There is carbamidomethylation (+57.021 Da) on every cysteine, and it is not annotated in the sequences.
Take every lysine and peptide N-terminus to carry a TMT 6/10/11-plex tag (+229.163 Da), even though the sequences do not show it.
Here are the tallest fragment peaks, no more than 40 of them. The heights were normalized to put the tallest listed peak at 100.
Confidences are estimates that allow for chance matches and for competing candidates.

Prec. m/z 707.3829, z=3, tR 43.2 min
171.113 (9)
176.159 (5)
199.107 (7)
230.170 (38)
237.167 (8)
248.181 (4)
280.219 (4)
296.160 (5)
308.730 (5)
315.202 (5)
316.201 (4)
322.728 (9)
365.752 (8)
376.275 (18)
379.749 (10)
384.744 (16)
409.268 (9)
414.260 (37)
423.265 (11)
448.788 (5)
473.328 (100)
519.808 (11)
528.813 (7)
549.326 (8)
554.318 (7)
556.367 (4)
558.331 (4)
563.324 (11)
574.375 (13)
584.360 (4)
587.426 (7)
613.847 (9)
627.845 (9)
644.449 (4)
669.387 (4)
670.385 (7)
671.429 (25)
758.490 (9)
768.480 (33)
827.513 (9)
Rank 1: KGNS(+79.97)PNSEPPTPK
Est. probability: 95%
Mods: phosphorylation on S4 | Calculated monoisotopic mass: 2119.1283 Da | Matched intensity: 78% | Bonds covered: 8 of 12 | Source protein: Protein PRRC2A (PRRC2A, P48634) | Protein positions: 377-389 | Species: Homo sapiens | Measured neutral mass: 2119.127 Da
Fragment matches:
171.113 (9) int PT-28
176.159 (5) unassigned
199.107 (7) int PT
230.170 (38) intact tag
237.167 (8) y2^2
248.181 (4) unassigned
280.219 (4) unassigned
296.160 (5) int PPT
308.730 (5) unassigned
315.202 (5) unassigned
316.201 (4) unassigned
322.728 (9) b2^2
365.752 (8) unassigned
376.275 (18) y1
379.749 (10) b3^2
384.744 (16) y5^2
409.268 (9) unassigned
414.260 (37) b4-98^2
423.265 (11) unassigned
448.788 (5) unassigned
473.328 (100) y2
519.808 (11) b6-98^2
528.813 (7) unassigned
549.326 (8) unassigned
554.318 (7) unassigned
556.367 (4) y3-18
558.331 (4) unassigned
563.324 (11) b7-98^2
574.375 (13) y3
584.360 (4) unassigned
587.426 (7) b1
613.847 (9) unassigned
627.845 (9) b8-98^2
644.449 (4) b2
669.387 (4) unassigned
670.385 (7) unassigned
671.429 (25) y4
758.490 (9) b3
768.480 (33) y5
827.513 (9) b4-98

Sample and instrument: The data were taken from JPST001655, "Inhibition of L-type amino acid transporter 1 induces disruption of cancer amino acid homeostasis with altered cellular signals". The origin of the sample is Homo sapiens. Experimental condition: material: biliary tract cancer cells; strain: KKU-213; time: 30 min; extract: Fe(III)-IMAC phosphopeptide enrichment. Proteins were cut into peptides with trypsin. Instrument of acquisition: Q Exactive.